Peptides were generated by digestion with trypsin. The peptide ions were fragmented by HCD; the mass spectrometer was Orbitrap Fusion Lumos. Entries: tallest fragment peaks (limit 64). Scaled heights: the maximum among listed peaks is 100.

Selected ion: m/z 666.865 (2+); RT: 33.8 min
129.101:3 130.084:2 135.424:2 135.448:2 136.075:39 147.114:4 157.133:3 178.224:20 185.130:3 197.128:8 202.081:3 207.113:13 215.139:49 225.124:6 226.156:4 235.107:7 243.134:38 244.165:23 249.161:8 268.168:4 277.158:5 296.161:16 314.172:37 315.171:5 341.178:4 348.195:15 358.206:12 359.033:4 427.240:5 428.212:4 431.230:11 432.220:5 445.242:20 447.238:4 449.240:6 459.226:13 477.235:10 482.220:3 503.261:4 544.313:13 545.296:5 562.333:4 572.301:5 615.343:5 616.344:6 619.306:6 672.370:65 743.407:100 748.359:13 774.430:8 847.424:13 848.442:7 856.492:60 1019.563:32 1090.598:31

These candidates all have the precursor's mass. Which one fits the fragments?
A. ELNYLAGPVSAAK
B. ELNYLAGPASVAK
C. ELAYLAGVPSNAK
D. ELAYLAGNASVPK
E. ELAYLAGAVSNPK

Best fit: E

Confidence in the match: 0.99
Annotated peaks: y1 (147.11) | y2 (244.17) | y3 (358.21) | y4 (445.24) | y5 (544.31) | y6 (615.34) | y7 (672.37) | y8 (743.41) | y9 (856.49) | y10 (1019.56) | y11 (1090.60) | b2 (243.13) | b3 (314.17) | b4 (477.24) | y1-NH3 (130.08) | y2-H2O (226.16) | y3-NH3 (341.18) | y4-NH3 (428.21) | b2-H2O (225.12) | b3-H2O (296.16) | b4-H2O (459.23) | b5-H2O (572.30) | a2 (215.14) | a4 (449.24) | int. LA-CO (157.13) | int. LA (185.13) | int. SN (202.08) | int. AY-CO (207.11) | int. AY (235.11) | int. YL-CO (249.16) | int. YL (277.16) | int. LAY (348.20) | immonium Y (136.08)